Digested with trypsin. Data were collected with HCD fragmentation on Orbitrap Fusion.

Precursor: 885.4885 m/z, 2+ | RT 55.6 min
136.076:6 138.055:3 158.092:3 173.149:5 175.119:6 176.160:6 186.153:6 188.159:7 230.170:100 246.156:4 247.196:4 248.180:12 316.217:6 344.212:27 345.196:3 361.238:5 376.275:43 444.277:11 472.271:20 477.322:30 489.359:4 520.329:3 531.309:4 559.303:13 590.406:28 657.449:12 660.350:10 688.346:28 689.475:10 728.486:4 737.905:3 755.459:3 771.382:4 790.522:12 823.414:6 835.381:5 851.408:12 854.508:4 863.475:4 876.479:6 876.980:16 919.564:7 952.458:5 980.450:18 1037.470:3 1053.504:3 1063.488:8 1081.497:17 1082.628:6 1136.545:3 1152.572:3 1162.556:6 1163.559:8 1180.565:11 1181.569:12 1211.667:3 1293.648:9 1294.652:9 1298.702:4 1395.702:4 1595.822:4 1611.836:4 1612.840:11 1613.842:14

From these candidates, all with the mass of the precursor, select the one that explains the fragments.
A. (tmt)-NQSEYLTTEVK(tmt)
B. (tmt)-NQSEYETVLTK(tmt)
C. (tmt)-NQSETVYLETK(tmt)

Option B.

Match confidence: 99%
Annotated peaks: {"376.275": "y1", "477.322": "y2", "590.406": "y3", "689.475": "y4", "790.522": "y5", "919.564": "y6", "1082.628": "y7", "1211.667": "y8", "1298.702": "y9", "344.212": "b1", "472.271": "b2", "559.303": "b3", "688.346": "b4", "851.408": "b5", "980.450": "b6", "1081.497": "b7", "1180.565": "b8", "1293.648": "b9", "1063.488": "b7-H2O", "1162.556": "b8-H2O", "316.217": "a1", "444.277": "a2", "531.309": "a3", "660.350": "a4", "823.414": "a5", "952.458": "a6", "1053.504": "a7", "1152.572": "a8", "876.479": "precursor-H2O++", "876.980": "precursor-NH3++", "136.076": "imm Y", "230.170": "tag ion", "1163.559": "b8-H2O isotope", "1181.569": "b8 isotope", "1294.652": "b9 isotope"}